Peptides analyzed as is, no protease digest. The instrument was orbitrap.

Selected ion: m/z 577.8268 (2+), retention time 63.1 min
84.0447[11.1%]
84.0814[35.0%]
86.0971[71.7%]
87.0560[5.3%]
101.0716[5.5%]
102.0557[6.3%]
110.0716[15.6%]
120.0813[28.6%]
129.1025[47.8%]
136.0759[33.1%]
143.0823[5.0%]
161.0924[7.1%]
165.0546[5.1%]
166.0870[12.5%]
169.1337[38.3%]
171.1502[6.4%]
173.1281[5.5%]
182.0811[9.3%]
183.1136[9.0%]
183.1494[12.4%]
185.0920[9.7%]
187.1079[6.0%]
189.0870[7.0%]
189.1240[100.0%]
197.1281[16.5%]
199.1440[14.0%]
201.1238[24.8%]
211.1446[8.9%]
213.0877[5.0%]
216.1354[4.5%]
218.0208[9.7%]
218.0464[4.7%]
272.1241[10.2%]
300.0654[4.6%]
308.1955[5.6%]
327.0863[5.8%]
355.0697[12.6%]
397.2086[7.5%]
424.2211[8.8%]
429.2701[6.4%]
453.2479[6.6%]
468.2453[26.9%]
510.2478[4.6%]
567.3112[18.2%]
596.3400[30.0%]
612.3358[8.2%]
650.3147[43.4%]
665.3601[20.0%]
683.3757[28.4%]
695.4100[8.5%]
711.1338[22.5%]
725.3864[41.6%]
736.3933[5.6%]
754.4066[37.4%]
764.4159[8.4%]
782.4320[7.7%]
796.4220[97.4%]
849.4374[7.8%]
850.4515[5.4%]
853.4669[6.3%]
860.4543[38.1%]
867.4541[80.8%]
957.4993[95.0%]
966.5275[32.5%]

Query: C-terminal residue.
Alanine (A)

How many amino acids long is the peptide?
Peptide length = 12 residues.

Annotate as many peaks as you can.
84.0447,Imm-E-H2O
84.0814,Imm-K-NH3
102.0557,Imm-E
185.0920,b2
189.1240,y2
272.1241,b3
397.2086,internal-PVEA
468.2453,internal-PVEAA
567.3112,internal-PVEAAV
596.3400,b6
725.3864,b7
796.4220,b8
867.4541,b9
966.5275,b10

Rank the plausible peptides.
(+42.01)-AASKPVEAAVVA, 0.99